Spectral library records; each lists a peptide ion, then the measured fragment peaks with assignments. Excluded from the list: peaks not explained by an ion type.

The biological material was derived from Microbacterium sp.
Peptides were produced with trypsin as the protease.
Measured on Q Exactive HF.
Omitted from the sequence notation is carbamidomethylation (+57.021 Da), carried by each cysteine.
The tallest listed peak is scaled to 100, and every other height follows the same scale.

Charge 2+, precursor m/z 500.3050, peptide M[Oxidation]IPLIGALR
70.066 19 imm. P
86.097 19 imm. L/I
175.119 13 y1
183.150 11 int. IP-CO
185.129 2 int. AL
211.145 14 int. IP
233.132 100 a2
261.126 7 b2
359.240 5 y3
416.260 10 y4
529.346 16 y5
642.432 5 y6
739.483 74 y7
Certainty: 0.90